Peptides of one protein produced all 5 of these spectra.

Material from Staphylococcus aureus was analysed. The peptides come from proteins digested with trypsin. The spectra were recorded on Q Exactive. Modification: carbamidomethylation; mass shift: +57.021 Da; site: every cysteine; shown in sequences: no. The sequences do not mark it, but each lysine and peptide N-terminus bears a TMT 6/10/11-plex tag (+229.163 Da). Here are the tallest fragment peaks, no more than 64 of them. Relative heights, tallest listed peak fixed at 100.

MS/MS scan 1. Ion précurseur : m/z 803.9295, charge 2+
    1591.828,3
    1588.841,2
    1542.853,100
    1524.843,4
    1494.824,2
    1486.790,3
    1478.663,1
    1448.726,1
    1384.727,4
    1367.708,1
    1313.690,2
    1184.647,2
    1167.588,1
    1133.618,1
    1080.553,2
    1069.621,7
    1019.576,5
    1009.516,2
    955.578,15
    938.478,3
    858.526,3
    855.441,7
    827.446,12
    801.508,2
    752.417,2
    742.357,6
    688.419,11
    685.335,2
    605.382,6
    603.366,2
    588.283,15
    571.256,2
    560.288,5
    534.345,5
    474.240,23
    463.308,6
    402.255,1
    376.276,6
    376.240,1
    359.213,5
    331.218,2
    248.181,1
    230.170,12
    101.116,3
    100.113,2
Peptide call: EDNPGIM(ox)AASK
Assignment confidence: confident, 99%
Not ruled out: nothing close
Identified fragments: b2 (474.240) | b3 (588.283) | y8-CH4SO (955.578) | a6 (827.446) | tag ion (230.170) | y5-CH4SO (688.419) | y9-CH4SO (1069.621) | b6 (855.441) | y2 (463.308) | b5 (742.357) | y4 (605.382) | y1 (376.276) | b1 (359.213) | y3 (534.345) | y8 (1019.576) | a3 (560.288) | y7-CH4SO (858.526) | b7-CH4SO (938.478) | a1 (331.218) | y10-CH4SO (1184.647) | b9-CH4SO (1080.553) | b3-NH3 (571.256) | b8-CH4SO (1009.516) | b4 (685.335) | y5 (752.417) | y6-CH4SO (801.508) | y9 (1133.618) | b10-CH4SO (1167.588)

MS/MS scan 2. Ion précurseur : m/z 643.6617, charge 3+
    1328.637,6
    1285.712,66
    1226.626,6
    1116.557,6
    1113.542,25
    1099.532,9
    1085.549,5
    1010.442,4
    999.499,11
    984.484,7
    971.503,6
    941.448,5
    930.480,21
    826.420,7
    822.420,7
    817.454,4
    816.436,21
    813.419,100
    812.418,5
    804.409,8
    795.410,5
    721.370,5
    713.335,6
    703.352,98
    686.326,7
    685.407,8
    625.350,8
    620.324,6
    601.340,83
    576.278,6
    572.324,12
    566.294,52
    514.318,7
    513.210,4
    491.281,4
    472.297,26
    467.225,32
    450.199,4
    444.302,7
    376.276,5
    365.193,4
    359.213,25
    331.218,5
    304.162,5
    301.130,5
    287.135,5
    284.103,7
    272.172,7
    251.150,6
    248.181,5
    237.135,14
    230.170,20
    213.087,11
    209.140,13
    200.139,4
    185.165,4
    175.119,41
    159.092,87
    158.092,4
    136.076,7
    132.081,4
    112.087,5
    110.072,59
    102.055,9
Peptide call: EIEPDWNIHVYER
Assignment confidence: confident, 99%
Not ruled out: nothing close
Identified fragments: b5 (813.419) | y5 (703.352) | imm. W (159.092) | b3 (601.340) | imm. H (110.072) | y4 (566.294) | y1 (175.119) | y3 (467.225) | b2 (472.297) | b1 (359.213) | b7 (1113.542) | y7 (930.480) | y6 (816.436) | tag ion (230.170) | int. HV (237.135) | int. HV-CO (209.140) | b6 (999.499) | int. PD (213.087) | imm. E (102.055) | y8-NH3 (1099.532) | b11-H2O++ (804.409) | imm. Y (136.076) | a2 (444.302) | y5-NH3 (686.326) | b8 (1226.626) | a6 (971.503) | y10 (1328.637) | int. IH (251.150) | y8 (1116.557) | a1 (331.218) | imm. R-NH3 (112.087) | b5-H2O (795.410) | y2-NH3 (287.135) | a7 (1085.549) | int. WN (301.130) | y2 (304.162) | int. PDWN (513.210) | y1-NH3 (158.092) | y3-NH3 (450.199) | int. NIH (365.193)

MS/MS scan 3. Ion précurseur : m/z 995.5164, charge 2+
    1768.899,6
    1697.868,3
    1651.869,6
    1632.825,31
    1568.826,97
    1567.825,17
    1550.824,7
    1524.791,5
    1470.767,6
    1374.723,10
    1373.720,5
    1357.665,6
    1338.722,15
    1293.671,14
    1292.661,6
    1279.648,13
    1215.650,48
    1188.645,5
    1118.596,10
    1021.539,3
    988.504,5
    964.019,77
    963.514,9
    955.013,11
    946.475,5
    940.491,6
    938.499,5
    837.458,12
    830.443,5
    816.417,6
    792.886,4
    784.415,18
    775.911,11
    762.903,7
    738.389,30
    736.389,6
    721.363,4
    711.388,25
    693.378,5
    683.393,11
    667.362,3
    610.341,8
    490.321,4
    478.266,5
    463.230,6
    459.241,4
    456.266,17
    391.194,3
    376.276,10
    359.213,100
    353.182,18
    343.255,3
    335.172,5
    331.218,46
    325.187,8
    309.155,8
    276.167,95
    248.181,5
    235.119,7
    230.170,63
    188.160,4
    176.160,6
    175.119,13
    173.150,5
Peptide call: EPPGTPPM(ox)TVPHLDTR
Assignment confidence: confident, 99%
Not ruled out: nothing close
Identified fragments: b1 (359.213) | y2 (276.167) | tag ion (230.170) | y11-CH4SO (1215.650) | a1 (331.218) | y6 (738.389) | b5 (711.388) | int. PPGT (353.182) | y15-CH4SO++ (784.415) | b2 (456.266) | y15-CH4SO (1567.825) | y1 (175.119) | y11 (1279.648) | y7 (837.458) | a5 (683.393) | y10-CH4SO (1118.596) | parent-CH4SO++ (963.514) | b4 (610.341) | y15++ (816.417) | y14-CH4SO (1470.767) | int. PHLD (463.230) | y13-CH4SO (1373.720) | y8 (938.499) | b5-H2O (693.378) | b10-CH4SO (1188.645) | y6-NH3 (721.363) | y3 (391.194) | y9-CH4SO (1021.539)

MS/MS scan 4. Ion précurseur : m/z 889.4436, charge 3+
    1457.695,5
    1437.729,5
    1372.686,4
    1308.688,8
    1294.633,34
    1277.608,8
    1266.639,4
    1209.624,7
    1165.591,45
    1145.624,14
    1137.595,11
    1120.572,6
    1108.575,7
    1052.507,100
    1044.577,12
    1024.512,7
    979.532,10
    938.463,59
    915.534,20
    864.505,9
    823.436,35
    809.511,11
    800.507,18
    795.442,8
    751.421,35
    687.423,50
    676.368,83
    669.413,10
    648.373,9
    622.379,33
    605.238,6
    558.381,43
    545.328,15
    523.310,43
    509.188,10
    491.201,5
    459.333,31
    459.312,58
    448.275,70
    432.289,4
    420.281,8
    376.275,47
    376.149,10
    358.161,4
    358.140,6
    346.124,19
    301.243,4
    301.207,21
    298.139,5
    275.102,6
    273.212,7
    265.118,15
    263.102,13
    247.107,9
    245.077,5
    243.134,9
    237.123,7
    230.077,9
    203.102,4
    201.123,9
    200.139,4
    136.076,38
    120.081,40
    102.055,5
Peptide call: AFPMFDNIEYTEDIEVM(ox)K
Assignment confidence: confident, 99%
Not ruled out: nothing close
Identified fragments: b7 (1052.507) | b4 (676.368) | b2 (448.275) | b6 (938.463) | y2-CH4SO (459.312) | y4-CH4SO (687.423) | y1 (376.275) | b8 (1165.591) | y2 (523.310) | y3-CH4SO (558.381) | imm. F (120.081) | imm. Y (136.076) | y4 (751.421) | b5 (823.436) | b9 (1294.633) | y3 (622.379) | b1 (301.207) | y6-CH4SO (915.534) | int. TED (346.124) | y5-CH4SO (800.507) | int. YT (265.118) | b3 (545.328) | y8-CH4SO (1145.624) | int. FD (263.102) | y7-CH4SO (1044.577) | a8 (1137.595) | y6 (979.532) | int. YTED (509.188) | a4 (648.373) | int. YT-H2O (247.107) | int. IE (243.134) | y5 (864.505) | int. DN (230.077) | a5 (795.442) | a2 (420.281) | y9-CH4SO (1308.688) | b9-NH3 (1277.608) | y7 (1108.575) | a7 (1024.512) | y8 (1209.624) | a1 (273.212) | int. YT-CO (237.123) | int. PMFDN (605.238) | int. ED (245.077) | b10 (1457.695) | imm. E (102.055) | y10-CH4SO (1437.729) | int. EDI (358.161) | a9 (1266.639) | y9 (1372.686)

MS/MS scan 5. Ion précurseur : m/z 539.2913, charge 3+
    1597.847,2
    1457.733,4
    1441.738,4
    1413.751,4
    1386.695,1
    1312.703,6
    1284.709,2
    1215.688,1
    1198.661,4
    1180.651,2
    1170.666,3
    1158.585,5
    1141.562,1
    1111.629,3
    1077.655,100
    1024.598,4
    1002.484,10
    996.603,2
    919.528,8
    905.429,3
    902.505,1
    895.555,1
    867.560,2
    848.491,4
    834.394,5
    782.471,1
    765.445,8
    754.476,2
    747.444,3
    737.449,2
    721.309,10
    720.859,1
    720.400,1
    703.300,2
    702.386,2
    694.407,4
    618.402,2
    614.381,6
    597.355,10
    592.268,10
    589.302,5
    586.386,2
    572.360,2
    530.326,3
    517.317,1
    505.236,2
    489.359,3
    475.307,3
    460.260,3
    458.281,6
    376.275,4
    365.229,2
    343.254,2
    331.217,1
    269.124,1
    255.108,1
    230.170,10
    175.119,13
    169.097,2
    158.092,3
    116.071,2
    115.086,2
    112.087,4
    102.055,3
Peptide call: LDRPAIESSNER
Assignment confidence: confident, 99%
Not ruled out: nothing close
Identified fragments: y1 (175.119) | y9 (1002.484) | tag ion (230.170) | y6 (721.309) | b3-NH3 (597.355) | y5 (592.268) | b5-NH3 (765.445) | b10 (1312.703) | b3 (614.381) | b2 (458.281) | y10 (1158.585) | y7 (834.394) | b7 (1024.598) | b11 (1441.738) | imm. R-NH3 (112.087) | b4-NH3 (694.407) | b9 (1198.661) | a11 (1413.751) | imm. E (102.055) | b8 (1111.629) | a9 (1170.666) | y8 (905.429) | y1-NH3 (158.092) | a10 (1284.709) | a6 (867.560) | b1 (343.254) | a3 (586.386) | y6-H2O (703.300) | y4 (505.236) | a7 (996.603) | b9-H2O (1180.651) | a5 (754.476) | b5 (782.471) | y10-NH3 (1141.562) | b6 (895.555)

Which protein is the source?
Probable malate:quinone oxidoreductase 2 (mqo2, P65424).

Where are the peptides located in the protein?
EIEPDWNIHVYER (27-39), LDRPAIESSNER (40-51), AFPMFDNIEYTEDIEVMK (137-154), EDNPGIMAASK (165-175), EPPGTPPMTVPHLDTR (292-307).

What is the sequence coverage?
That is 70 of 498 residues, so 14%.